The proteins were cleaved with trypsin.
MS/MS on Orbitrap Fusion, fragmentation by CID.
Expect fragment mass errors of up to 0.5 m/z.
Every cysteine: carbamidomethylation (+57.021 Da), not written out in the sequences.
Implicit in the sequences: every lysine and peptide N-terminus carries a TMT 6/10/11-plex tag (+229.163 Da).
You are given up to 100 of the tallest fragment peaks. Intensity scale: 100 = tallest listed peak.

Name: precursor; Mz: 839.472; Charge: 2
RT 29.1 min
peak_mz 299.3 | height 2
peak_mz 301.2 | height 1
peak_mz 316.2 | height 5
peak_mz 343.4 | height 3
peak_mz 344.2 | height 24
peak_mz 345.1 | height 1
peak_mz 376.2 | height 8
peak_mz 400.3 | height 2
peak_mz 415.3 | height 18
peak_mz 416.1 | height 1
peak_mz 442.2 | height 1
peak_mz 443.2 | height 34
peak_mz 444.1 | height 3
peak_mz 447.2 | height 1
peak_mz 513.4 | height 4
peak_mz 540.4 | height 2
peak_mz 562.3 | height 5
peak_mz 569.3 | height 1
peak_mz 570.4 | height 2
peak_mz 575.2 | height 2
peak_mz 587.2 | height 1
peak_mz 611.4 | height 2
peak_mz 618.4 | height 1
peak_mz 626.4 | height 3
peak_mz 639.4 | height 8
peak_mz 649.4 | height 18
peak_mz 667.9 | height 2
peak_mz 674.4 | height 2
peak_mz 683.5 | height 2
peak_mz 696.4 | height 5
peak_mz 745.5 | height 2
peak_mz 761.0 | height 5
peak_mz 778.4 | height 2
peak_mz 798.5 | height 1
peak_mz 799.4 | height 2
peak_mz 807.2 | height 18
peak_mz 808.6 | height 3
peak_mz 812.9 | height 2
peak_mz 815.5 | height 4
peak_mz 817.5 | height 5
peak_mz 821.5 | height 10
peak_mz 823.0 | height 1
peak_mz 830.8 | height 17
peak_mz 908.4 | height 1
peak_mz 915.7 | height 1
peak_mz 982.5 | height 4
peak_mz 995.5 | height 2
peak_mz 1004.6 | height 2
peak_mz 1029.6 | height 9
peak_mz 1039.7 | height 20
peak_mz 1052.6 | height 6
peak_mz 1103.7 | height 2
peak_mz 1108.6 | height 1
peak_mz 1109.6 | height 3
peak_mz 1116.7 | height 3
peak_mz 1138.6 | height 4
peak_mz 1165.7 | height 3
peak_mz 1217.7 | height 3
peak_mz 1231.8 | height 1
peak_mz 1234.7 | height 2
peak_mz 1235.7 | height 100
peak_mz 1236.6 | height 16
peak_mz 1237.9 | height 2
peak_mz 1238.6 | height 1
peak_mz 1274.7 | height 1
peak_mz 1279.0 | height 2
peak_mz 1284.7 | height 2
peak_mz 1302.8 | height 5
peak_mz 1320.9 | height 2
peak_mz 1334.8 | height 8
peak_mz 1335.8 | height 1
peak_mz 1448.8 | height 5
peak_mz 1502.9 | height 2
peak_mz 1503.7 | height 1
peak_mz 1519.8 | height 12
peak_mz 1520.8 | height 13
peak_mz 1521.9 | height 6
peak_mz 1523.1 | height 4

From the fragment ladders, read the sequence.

The precursor appears at m/z 839.472 with charge 2+; its neutral mass is 1676.929 Da.

y series (read from the C-terminus; start 19.018, water plus a proton):
y1 376.2: +357.2 = K(+229.16)
y2 562.3: +186.1 = W
y3 649.4: +87.1 = S
y4 778.4: +129.0 = E
y6 982.5: +204.1 = a gap that fits F + G, or G + M(+15.99) (order open)
y7 1039.7: +57.2 = G
y8 1138.6: +98.9 = V
y9 1235.7: +97.1 = P
y10 1334.8: +99.1 = V
Subtracting the last y ion from MH+: 343.1 = N with the terminal +229.16

In the b series, reading runs from the N-terminus and begins at a proton (1.007):
b1 344.2: +343.2 = N with the terminal +229.16
b2 443.2: +99.0 = V
b4 639.4: +196.2 = a gap that fits P + V (order open)
b5 696.4: +57.0 = G
b? 1029.6: +333.2 = a gap that fits F + W, or M(+15.99) + W (order open)
b? 1116.7: +87.1 = S
b? 1302.8: +186.1 = W
(MH+ - H2O) less the final b ion: 357.1 = K(+229.16)

Result: NVPVG(204.1 Da)ESWK, incomplete where a mass is shown.

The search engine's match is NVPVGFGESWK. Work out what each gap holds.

204.1: FG, 204.090 by calculation
Its calculated mass is 1676.929 Da, and the precursor gives 1676.929.

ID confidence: high
Explained peaks: a1 = 316.2, b1 = 344.2, y1 = 376.2, a2 = 415.3, b2 = 443.2, b2 M+1 = 444.1, y2 = 562.3, a4 = 611.4, b4 = 639.4, y3 = 649.4, y10++ = 667.9, b5 = 696.4, y4 = 778.4, a6 = 815.5, y5-H2O = 817.5, precursor-H2O++ = 830.8, y6 = 982.5, b8 = 1029.6, y7 = 1039.7, b9 = 1116.7, y8 = 1138.6, y9-H2O = 1217.7, y9 = 1235.7, y9 M+1 = 1236.6, b10 = 1302.8, y10 = 1334.8, y10 M+1 = 1335.8